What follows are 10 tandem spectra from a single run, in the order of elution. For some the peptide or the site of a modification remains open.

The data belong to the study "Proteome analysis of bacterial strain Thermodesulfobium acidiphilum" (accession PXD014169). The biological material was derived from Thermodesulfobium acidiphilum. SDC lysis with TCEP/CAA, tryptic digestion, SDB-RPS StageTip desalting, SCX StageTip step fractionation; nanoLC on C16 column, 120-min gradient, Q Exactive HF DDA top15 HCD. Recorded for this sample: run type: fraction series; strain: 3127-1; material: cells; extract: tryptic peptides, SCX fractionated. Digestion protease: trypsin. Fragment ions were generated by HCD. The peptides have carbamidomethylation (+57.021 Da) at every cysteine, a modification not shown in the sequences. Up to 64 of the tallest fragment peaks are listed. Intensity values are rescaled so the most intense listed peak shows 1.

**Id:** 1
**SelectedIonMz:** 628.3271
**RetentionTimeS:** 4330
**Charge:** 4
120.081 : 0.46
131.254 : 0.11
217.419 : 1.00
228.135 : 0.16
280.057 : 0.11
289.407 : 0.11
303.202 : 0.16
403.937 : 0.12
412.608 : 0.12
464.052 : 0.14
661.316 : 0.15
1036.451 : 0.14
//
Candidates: {"NLLETYKDDGVQIVFIAN(+0.98)GDGVK at M+1": 0.40, "none of these": 0.60}
Labelled peaks: imm F at 120.081; b2 at 228.135; y3 at 303.202; y7 at 661.316

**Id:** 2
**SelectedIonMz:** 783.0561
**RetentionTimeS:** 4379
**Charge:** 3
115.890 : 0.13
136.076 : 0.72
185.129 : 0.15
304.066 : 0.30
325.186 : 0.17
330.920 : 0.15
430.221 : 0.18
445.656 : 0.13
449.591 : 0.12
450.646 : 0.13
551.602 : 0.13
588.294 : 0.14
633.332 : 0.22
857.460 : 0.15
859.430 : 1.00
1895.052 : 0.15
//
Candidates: {"SLNPQVIYFGGM(+15.99)YPEAGQMVK at M+2": 0.50, "none of these": 0.50}
Labelled peaks: imm Y at 136.076; int(LNP) at 325.186; y8++ at 430.221; y6 at 633.332; y8 at 859.430

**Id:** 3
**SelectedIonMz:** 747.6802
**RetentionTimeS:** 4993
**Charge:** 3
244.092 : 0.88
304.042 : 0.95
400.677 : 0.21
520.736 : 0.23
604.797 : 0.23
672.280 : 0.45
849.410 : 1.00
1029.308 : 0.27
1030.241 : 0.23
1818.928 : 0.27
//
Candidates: {"DQAEEVM(+15.99)SDLSGISEQWATK at M+1": 0.60, "none of these": 0.40}
Labelled peaks: b2 at 244.092; b6 at 672.280; y7 at 849.410

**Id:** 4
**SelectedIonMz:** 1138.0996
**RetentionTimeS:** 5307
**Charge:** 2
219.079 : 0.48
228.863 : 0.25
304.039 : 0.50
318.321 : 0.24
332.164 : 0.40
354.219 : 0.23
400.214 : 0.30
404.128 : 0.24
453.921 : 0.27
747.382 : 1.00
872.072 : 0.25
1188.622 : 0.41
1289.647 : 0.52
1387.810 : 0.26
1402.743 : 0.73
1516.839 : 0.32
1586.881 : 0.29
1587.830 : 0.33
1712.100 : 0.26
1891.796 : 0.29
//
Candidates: {"AM(+15.99)LQDIAILTGGDVISEDVGLK at M+1": 0.90}
Matched intensity: 50% | Residues whose order the peaks leave open: A1-M2, Q4-I6, A7-I8, G11-I15, S16-K22
Labelled peaks: b2 at 219.079; b3 at 332.164; y7 at 747.382; y12 at 1188.622; y13 at 1289.647; y14 at 1402.743; y16 at 1586.881

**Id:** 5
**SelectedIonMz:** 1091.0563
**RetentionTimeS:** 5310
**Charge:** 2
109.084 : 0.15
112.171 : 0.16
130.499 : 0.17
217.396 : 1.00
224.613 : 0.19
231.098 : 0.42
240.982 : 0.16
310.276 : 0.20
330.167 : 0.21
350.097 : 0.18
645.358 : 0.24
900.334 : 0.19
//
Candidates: {"TEVINYVN(+0.98)GGFDIIGQVVDK": 0.45, "TEVIN(+0.98)YVNGGFDIIGQVVDK": 0.10, "none of these": 0.45}
Labelled peaks for the first candidate: b2 at 231.098; b3 at 330.167; y6 at 645.358

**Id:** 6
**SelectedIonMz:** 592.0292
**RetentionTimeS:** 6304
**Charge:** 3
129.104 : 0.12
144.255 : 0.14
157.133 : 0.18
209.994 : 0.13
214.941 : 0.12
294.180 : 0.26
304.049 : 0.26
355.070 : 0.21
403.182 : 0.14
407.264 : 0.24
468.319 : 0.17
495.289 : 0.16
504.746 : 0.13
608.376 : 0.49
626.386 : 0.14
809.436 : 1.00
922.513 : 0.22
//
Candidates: {"LAGLLLSALLSDTVIFK": 0.90}
Matched intensity: 54% | Residues whose order the peaks leave open: L1-L5, L6-L9, S11-V14, F16-K17
Labelled peaks: a2 at 157.133; y2 at 294.180; int(SDTV) at 403.182; y3 at 407.264; b5 at 468.319; y7 at 809.436; y8 at 922.513

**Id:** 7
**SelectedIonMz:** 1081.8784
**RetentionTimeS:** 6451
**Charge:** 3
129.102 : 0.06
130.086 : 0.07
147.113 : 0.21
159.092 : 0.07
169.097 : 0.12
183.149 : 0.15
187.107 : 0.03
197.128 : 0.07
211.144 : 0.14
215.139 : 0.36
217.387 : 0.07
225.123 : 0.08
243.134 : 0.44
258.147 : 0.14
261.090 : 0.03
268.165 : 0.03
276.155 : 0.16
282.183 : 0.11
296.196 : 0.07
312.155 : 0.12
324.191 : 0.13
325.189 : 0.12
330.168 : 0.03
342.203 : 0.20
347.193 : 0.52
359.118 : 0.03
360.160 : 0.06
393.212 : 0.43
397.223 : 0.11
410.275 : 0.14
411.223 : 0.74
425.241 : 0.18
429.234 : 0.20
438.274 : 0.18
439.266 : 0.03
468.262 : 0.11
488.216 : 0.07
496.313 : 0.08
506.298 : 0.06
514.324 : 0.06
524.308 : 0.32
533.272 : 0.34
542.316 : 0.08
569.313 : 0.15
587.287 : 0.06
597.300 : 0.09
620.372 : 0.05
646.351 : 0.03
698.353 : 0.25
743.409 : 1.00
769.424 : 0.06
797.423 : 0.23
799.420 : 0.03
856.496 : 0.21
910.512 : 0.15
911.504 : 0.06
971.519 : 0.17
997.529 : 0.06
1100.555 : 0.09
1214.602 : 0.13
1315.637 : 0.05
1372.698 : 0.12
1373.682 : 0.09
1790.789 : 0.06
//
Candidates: {"EIVSIPIGGIMEVLSSDEGTNEDLPLWAEK at M+2": 0.99}
Matched intensity: 74% | Residues whose order the peaks leave open: E1-I2, P6-L14, S15-G19
Labelled peaks: y1-H2O at 129.102; y1-NH3 at 130.086; y1 at 147.113; imm W at 159.092; int(VS-H2O) at 169.097; int(IP-CO) at 183.149; int(VS) at 187.107; int(IP) at 211.144; a2 at 215.139; b2-H2O at 225.123; b2 at 243.134; y2-H2O at 258.147; int(ME) at 261.090; int(PIG) at 268.165; y2 at 276.155; b3-H2O at 324.191; int(PIGG) at 325.189; y3-NH3 at 330.168; b3 at 342.203; y3 at 347.193; int(NED) at 359.118; int(MEV) at 360.160; int(PLW) at 397.223; b4-H2O at 411.223; b4 at 429.234; int(PIGGI) at 438.274; int(PLWA) at 468.262; a5 at 514.324; b5-H2O at 524.308; y4 at 533.272; b5 at 542.316; int(PIGGIM) at 569.313; int(PLWAE) at 597.300; y5 at 646.351; y6 at 743.409; y7 at 856.496; y8 at 971.519; y9 at 1100.555; y10 at 1214.602; y11 at 1315.637; y16 at 1790.789

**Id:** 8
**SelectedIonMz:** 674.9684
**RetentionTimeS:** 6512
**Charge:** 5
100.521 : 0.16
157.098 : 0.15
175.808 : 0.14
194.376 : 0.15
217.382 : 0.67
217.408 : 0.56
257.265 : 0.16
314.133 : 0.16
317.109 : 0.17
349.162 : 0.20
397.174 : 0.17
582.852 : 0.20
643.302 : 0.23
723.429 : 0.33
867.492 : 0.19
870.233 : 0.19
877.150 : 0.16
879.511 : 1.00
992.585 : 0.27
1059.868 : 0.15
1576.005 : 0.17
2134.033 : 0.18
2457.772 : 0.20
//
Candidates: {"SNDVNLPGIGGVPSETVGTVAAAVTALGVAAHLVGR at M+1": 0.60, "none of these": 0.40}
Labelled peaks: int(GV) at 157.098; int(PSE) at 314.133; b3 at 317.109; y12++ at 582.852; b6 at 643.302; y7 at 723.429; y19++ at 867.492; y9 at 879.511; y10 at 992.585

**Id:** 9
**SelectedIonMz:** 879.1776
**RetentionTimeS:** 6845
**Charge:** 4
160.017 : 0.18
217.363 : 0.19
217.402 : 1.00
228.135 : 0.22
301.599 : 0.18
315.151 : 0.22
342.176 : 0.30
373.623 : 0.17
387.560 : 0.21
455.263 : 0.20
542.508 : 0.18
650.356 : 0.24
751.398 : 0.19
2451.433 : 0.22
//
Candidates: {"INNIPDDLGTAVNVVTMVFGNMGDDSATGVAFTR at M+2": 0.60, "none of these": 0.40}
Labelled peaks: b2 at 228.135; b3 at 342.176; b4 at 455.263; y6 at 650.356; y7 at 751.398

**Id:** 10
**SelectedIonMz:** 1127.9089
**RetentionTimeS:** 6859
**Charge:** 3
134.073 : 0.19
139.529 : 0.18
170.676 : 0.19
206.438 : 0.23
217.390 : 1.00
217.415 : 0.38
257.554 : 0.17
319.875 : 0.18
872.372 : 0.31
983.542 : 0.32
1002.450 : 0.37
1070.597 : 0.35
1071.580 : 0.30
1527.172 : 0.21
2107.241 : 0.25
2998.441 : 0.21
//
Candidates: {"LPEGVEMVM(+15.99)PGDNINMLVELISPVAIEEGLR at M+1": 0.25, "LPEGVEM(+15.99)VMPGDNINMLVELISPVAIEEGLR at M+1": 0.25, "LPEGVEMVMPGDNINM(+15.99)LVELISPVAIEEGLR at M+1": 0.05, "none of these": 0.45}
These differ only in where the modification sits.
Labelled peaks for the first candidate: y9 at 983.542; b9 at 1002.450; y10 at 1070.597